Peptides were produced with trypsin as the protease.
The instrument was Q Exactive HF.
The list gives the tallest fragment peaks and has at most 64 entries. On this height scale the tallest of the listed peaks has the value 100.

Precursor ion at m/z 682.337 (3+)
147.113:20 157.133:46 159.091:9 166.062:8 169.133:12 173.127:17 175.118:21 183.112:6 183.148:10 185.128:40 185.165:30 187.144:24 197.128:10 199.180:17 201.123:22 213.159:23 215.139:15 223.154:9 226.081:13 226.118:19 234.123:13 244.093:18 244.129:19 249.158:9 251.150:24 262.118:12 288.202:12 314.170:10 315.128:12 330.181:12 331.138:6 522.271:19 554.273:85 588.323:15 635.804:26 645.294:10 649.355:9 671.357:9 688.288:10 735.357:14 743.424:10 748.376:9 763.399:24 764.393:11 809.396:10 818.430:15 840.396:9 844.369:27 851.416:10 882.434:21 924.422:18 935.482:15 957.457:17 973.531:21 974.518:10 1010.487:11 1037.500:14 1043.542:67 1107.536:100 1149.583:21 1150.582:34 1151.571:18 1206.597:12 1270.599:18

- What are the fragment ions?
  157.133 -> a2, 175.118 -> y1, 185.128 -> b2, 288.202 -> y2, 314.170 -> b3, 315.128 -> internal AEN, 522.271 -> y8-CH4SO^2, 554.273 -> y8^2, 588.323 -> y4, 635.804 -> y9^2, 671.357 -> y5-CH4SO, 735.357 -> y5, 809.396 -> y12^2, 818.430 -> y6-CH4SO, 882.434 -> y6, 957.457 -> y15-H2O^2, 1010.487 -> y7, 1043.542 -> y8-CH4SO, 1107.536 -> y8, 1206.597 -> y9-CH4SO, 1270.599 -> y9

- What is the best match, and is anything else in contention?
  LAENFSLYPQFM(+15.99)YHLR - confident, 99%